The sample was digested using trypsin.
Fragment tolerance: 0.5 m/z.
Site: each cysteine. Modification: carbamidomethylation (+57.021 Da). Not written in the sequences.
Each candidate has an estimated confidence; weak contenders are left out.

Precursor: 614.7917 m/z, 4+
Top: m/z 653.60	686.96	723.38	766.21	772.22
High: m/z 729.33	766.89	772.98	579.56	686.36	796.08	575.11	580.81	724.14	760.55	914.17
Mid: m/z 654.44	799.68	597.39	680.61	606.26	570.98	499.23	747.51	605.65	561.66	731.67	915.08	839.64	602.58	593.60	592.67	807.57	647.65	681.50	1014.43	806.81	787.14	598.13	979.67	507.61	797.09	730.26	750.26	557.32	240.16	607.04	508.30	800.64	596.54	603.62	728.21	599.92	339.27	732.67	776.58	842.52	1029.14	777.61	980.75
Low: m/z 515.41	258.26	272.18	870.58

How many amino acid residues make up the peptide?
The peptide is 21 residues long.

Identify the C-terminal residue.
Lysine, K.

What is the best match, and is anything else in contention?
AAEQVMSGYCIQQAEKEKEEK (0.98)

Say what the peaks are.
680.61 [y11++], 561.66 [y13+++ +YC], 870.58 [y14++ +G], 914.17 [y15++ +S], 979.67 [y16++ +M], 653.60 [y16+++], 1029.14 [y17++ +V], 686.36 [y17+++], 729.33 [y18+++ +Q], 772.22 [y19+++ +E], 796.08 [y20+++ +A], 272.18 [b3 +AAE], 499.23 [b5 +QV], 606.26 [b11++], 760.55 [y12++ or b14-H2O++]

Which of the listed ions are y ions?
y11, y13, y14, y15, y16, y17, y18, y19 and y20.